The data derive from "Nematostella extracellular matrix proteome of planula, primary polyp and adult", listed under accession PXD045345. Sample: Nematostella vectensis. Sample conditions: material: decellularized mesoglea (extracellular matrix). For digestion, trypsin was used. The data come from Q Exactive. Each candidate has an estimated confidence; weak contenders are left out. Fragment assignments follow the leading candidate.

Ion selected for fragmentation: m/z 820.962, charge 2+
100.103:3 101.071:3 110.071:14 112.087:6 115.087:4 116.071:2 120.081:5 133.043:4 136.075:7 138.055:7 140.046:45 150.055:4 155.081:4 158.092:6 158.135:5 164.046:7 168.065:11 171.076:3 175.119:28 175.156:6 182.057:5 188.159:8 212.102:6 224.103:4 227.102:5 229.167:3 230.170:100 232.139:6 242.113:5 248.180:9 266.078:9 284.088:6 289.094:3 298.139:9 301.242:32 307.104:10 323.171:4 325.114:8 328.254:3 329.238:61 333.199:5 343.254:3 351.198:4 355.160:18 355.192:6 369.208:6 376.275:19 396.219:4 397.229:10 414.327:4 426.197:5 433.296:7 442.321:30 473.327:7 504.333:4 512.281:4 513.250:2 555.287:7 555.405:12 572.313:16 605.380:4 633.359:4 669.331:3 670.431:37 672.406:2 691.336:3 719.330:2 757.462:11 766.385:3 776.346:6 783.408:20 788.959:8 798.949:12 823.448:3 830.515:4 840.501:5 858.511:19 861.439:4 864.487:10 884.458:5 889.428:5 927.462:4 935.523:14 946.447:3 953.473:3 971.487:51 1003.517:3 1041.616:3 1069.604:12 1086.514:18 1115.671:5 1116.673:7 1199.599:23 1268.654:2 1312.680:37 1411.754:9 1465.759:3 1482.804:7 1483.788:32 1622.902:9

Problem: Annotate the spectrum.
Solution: 175.12 y1 +R, 232.14 y2 +G, 572.31 y6, 783.41 y8 +PN, 884.46 y9 +T, 971.49 y10 +S, 1086.51 y11 +D, 1199.60 y12 +L, 1312.68 y13 +I, 329.24 b1 +[TMT6plex]-V, 442.32 b2 +I, 555.41 b3 +L, 670.43 b4 +D, 757.46 b5 +S, 858.51 b6 +T, 1069.60 b8 +PN, 158.09 y1-NH3, 555.29 y6-NH3, 669.33 y7-NH3, 766.39 y8-NH3, 953.47 y10-H2O, 840.50 b6-H2O, 301.24 a1, 414.33 a2, 830.52 a6, 1041.62 a8, 155.08 int(PG), 212.10 int(PN), 224.10 int(PGS-H2O), 242.11 int(PGS), 112.09 imm(R-NH3), 230.17 tag ion

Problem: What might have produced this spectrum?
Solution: [TMT6plex]-VILDSTPNPGSVGR, probability 0.99

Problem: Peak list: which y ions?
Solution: y1, y2, y6, y8, y9, y10, y11, y12 and y13.

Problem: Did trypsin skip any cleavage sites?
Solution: No site was missed.